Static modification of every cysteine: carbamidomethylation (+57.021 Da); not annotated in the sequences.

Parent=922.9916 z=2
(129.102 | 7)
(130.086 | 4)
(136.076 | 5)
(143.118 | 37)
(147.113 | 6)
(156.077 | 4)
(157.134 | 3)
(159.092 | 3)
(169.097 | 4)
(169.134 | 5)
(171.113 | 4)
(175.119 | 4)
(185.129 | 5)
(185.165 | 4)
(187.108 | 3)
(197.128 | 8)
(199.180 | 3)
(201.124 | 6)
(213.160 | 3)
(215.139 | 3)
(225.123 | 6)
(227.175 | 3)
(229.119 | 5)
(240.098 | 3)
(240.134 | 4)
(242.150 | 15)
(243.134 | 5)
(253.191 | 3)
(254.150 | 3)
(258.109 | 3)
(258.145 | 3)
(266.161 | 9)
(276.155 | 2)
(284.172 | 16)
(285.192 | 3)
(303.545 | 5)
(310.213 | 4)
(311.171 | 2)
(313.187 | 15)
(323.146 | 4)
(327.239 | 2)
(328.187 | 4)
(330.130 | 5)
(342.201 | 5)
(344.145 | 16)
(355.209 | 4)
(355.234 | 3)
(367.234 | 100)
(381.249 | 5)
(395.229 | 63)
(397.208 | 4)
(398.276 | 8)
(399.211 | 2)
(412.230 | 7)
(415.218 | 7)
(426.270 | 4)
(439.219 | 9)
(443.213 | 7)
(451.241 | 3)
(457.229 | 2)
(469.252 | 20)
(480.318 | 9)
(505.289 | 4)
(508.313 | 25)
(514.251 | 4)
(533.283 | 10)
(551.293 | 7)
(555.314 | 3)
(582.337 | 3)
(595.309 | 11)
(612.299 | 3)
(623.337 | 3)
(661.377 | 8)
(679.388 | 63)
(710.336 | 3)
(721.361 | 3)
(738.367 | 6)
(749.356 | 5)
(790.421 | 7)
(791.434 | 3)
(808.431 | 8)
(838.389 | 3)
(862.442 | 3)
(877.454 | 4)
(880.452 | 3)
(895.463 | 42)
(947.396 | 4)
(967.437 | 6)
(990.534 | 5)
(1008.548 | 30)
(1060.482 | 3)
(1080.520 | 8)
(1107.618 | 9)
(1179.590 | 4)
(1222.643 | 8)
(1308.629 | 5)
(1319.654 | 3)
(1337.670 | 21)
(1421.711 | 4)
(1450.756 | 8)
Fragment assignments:
147.113: y1 +K
284.172: y2 +H
355.209: y3 +A
412.230: y4 +G
469.252: y5 +G
582.337: y6 +L
679.388: y7 +P
808.431: y8 +E
895.463: y9 +S
1008.548: y10 +I
1107.618: y11 +V
1222.643: y12 +D
1337.670: y13 +D
1450.756: y14 +I
225.123: b2 +[-17.0265]-QL
395.229: b4 +GI
508.313: b5 +I
623.337: b6 +D
738.367: b7 +D
129.102: y1-H2O
130.086: y1-NH3
266.161: y2-H2O
790.421: y8-H2O
877.454: y9-H2O
990.534: y10-H2O
1319.654: y13-H2O
197.128: a2
254.150: a3
367.234: a4
480.318: a5
143.118: internal-LG-CO
171.113: internal-LG
185.165: internal-VI-CO
199.180: internal-II-CO
201.124: internal-IS
213.160: internal-VI
227.175: internal-II
229.119: internal-ID
323.146: internal-GGAH
328.187: internal-DVI
330.130: internal-DDV
342.201: internal-IID
344.145: internal-IDD
397.208: internal-EPLG
415.218: internal-DVIS
443.213: internal-IDDV
457.229: internal-IIDD
533.283: internal-PLGGAH
Match: [-17.0265]-QLGIIDDVISEPLGGAHK
Match confidence: high
Chemical formula: C82H133N21O27
Monoisotopic mass: 1843.9680 Da
Mass error: +0.4 ppm
Share of listed intensity explained: 73%
From protein: Acetyl-coenzyme A carboxylase carboxyl transferase subunit alpha (accA, Q99TG3)
Protein positions: 253-270
Organism: Staphylococcus aureus
Neutral mass: 1843.969 Da
Residues whose order the peaks leave open: Q1-L2, G3-I4

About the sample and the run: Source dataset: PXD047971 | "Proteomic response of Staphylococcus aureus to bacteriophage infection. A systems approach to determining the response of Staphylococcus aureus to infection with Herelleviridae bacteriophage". Sampled organism(s): Staphylococcus aureus. Conditions of this sample: strain: SA191REV (sequence type 239); material: cells; medium: LB. The protease here was trypsin. What were the spectra measured on? Q Exactive HF.